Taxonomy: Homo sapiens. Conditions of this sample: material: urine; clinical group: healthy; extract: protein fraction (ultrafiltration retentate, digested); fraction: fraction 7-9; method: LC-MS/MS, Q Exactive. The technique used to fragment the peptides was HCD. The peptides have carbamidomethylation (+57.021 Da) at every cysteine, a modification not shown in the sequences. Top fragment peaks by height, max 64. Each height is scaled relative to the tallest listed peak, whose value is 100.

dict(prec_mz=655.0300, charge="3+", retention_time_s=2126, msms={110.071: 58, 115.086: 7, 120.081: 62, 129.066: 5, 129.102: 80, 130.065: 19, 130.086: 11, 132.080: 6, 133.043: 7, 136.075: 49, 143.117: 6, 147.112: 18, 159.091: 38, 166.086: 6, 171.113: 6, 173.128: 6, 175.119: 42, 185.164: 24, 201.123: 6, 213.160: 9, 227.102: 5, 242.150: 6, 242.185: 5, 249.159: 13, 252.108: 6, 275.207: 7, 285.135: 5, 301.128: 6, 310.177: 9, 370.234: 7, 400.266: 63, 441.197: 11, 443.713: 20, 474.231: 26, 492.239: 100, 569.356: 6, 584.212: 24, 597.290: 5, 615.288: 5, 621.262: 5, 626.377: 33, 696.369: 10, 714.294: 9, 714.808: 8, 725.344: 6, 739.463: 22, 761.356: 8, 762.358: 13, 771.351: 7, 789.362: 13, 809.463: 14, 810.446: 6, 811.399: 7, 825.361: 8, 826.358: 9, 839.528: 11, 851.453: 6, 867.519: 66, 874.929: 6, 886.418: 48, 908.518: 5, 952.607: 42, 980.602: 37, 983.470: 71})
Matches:
* RLWIGLQLPPGCGDPKR (confidence 0.99)
Modifications: only the fixed ones | Formula: C88H143N27O22S | Precursor mass error: +3.1 ppm | Share of listed intensity explained: 53% | Backbone bonds with an ion: 9 of 16 | From protein: Thrombomodulin (THBD, P07204) | Species: Homo sapiens
Peak annotations:
ion	m/z
imm C(cam)	133.04
internal-IG-CO	143.12
imm W	159.09
internal-IG	171.11
y1+	175.12
internal-LQ	242.15
b6++	370.23
y3+	400.27
y8++	443.71
y9++	492.24
b4+	569.36
internal-PPGCGD	584.21
b5+	626.38
b6+	739.46
y7-H2O+	771.35
y7+	789.36
a7+	839.53
b7+	867.52
y8+	886.42
a8+	952.61
b8+	980.60
y9+	983.47